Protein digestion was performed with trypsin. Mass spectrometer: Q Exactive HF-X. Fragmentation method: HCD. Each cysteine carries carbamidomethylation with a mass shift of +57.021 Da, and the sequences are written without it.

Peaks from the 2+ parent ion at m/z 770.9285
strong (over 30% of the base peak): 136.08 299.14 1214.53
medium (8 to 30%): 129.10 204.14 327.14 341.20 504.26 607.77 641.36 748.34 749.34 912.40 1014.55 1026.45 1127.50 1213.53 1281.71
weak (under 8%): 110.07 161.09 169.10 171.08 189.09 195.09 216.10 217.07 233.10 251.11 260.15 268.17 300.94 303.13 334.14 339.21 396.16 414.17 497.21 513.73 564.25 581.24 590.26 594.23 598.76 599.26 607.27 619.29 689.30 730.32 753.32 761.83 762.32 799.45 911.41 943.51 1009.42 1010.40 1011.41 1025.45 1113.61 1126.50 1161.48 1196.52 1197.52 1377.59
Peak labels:
| m/z | ion |
|---|---|
| 799.45 | y9 |
| 943.51 | y11 +GS |
| 1014.55 | y12 +A |
| 1113.61 | y13 +V |
| 1281.71 | y15 +PA |
| 641.36 | y15^2+ |
| 260.15 | b2 +MK |
Peptide matches:
1. MKPAVAGSGVSAGGPVR (confidence 65%)
2. none of these (confidence 35%)